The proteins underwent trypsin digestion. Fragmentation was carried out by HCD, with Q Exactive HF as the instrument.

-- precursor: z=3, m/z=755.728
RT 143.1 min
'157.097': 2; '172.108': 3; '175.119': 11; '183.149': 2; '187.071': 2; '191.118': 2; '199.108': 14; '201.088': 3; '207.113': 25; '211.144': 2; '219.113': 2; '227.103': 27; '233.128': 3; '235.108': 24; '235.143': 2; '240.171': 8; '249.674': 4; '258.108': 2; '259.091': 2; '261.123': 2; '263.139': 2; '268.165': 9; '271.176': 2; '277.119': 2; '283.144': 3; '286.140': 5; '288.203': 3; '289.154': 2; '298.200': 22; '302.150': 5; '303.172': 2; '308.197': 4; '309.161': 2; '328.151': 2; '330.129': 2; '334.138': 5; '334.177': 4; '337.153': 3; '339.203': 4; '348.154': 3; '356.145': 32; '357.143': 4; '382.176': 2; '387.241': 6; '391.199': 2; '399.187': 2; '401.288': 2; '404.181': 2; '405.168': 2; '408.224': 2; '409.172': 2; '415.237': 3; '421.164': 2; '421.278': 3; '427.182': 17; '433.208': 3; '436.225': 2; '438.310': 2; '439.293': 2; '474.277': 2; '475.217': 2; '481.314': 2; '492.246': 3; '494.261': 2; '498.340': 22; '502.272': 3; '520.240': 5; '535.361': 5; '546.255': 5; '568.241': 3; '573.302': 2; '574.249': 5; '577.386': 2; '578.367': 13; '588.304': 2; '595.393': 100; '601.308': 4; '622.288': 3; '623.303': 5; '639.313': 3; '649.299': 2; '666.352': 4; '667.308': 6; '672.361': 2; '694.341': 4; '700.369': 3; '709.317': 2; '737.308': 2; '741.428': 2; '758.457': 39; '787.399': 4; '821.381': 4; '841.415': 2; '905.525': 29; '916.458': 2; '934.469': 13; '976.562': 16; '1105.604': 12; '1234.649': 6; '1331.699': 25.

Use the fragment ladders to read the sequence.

The 3+ precursor ion, m/z 755.728, has neutral mass 2264.162 Da.

y ladder from the C-terminus, baseline water + proton = 19.018:
y1 175.119: +156.101 = R
y2 288.203: +113.084 = L/I
y3 401.288: +113.085 = L/I
y4 498.340: +97.052 = P
y5 595.393: +97.053 = P
y6 758.457: +163.064 = Y
y7 905.525: +147.068 = F
y8 976.562: +71.037 = A
y9 1105.604: +129.042 = E
y10 1234.649: +129.045 = E
y11 1331.699: +97.050 = P
The whole peptide (MH+) lies 933.47 above the last y ion, matching a stretch that the mass alone does not identify

b series read N-terminus first; origin at a proton (1.007):
b2 235.108: +234.101 = a gap that may be A + Y, or F + S, or H + P (this step gives no order)
b3 334.177: +99.069 = V
b4 391.199: +57.022 = G
b5 520.240: +129.041 = E
b6 667.308: +147.068 = F
b8 821.381: +154.073 = a gap that may be G + P (this step gives no order)
b9 934.469: +113.088 = L/I

These steps get as far as [gap 234.101]VGEF[gap 154.073]LPEEAFYPPLLR, leaving the gaps open. L is written for L/I.

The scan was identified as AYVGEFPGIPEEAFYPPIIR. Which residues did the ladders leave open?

Gap 234.101 -> AY (234.100)
Gap 154.073 -> PG (154.074)
Calculated mass 2264.152 Da; observed 2264.162 Da.

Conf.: secure, 99%
Annotated peaks:
internal VG: 157.10
y1: 175.12
internal IP-28: 183.15
internal GE: 187.07
internal AF-28: 191.12
internal PE-28: 199.11
internal EA: 201.09
a2: 207.11
internal IP: 211.14
internal AF: 219.11
internal PE: 227.10
internal YP-28: 233.13
b2: 235.11
internal YV-28: 235.14
y4^2+: 249.67
internal EE: 259.09
internal YP: 261.12
internal YV: 263.14
internal PGI: 268.17
y2-17: 271.18
internal EF: 277.12
internal VGE: 286.14
y2: 288.20
y5^2+: 298.20
internal FPG: 302.15
internal PPI: 308.20
internal EEA: 330.13
internal GEF: 334.14
b3: 334.18
internal EAF: 348.15
internal PEE: 356.15
internal AFY: 382.18
b4: 391.20
y3: 401.29
internal FPGI: 415.24
internal PPII: 421.28
internal PEEA: 427.18
internal VGEF: 433.21
y4-17: 481.31
a5: 492.25
internal PGIPE: 494.26
y4: 498.34
b5: 520.24
internal PEEAF: 574.25
y5-17: 578.37
y5: 595.39
internal PGIPEE: 623.30
a6: 639.31
b6-18: 649.30
y11^2+: 666.35
b6: 667.31
y6-17: 741.43
y6: 758.46
b8: 821.38
y7: 905.53
b9-18: 916.46
b9: 934.47
y8: 976.56
y9: 1105.60
y10: 1234.65
y11: 1331.70